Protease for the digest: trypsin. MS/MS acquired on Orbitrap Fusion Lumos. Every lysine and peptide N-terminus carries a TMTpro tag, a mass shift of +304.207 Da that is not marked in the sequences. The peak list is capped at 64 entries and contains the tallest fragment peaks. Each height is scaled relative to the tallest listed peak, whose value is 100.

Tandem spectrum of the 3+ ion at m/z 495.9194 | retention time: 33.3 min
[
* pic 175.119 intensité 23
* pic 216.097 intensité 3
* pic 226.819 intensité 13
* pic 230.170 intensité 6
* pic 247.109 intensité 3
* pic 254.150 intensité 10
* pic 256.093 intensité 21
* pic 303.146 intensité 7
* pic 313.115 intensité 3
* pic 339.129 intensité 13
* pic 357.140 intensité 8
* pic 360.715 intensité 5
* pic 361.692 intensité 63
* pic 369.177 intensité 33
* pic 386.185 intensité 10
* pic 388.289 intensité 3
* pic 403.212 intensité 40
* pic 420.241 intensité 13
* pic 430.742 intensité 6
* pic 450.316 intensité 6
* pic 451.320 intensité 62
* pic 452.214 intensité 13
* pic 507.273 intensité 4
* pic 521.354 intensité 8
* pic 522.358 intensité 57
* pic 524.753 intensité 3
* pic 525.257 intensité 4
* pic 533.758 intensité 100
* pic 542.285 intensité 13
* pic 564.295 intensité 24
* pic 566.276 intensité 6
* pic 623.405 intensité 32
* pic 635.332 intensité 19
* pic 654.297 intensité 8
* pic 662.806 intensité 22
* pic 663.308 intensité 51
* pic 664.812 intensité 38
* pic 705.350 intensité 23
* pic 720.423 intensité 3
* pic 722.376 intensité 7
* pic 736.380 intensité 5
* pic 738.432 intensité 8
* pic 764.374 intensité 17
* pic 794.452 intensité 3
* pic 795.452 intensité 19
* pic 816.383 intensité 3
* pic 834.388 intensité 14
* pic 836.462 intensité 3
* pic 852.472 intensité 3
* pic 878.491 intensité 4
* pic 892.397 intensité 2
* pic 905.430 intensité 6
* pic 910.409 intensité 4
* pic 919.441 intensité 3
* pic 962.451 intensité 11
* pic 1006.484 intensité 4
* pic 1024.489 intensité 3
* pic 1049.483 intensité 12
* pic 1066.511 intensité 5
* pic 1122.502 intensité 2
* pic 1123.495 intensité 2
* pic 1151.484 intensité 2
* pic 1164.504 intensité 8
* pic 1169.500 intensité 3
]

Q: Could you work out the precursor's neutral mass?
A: With 1.00728 as the proton mass, (m/z − 1.00728) × 3 = 1484.736 Da.

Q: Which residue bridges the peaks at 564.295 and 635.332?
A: Gap: 71.037 | Match: alanine (A) | Residue mass: 71.037

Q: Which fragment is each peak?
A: 175.119 (y1 +R), 403.212 (y3 +PM), 722.376 (y5 +YR), 361.692 (y5 2+), 1066.511 (y9), 533.758 (y9 2+), 420.241 (b1 +D), 507.273 (b2 +S), 564.295 (b3 +G), 635.332 (b4 +A), 764.374 (b5 +E), 386.185 (y3-NH3), 542.285 (y4-NH3), 705.350 (y5-NH3), 834.388 (y6-NH3), 905.430 (y7-NH3), 962.451 (y8-NH3), 1049.483 (y9-NH3), 524.753 (y9-H2O 2+), 736.380 (a5), 216.097 (SGA internal)

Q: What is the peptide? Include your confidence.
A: DSGAEYRPMR
Assignment confidence: confident

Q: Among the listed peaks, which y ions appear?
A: y1, y3, y5 and y9.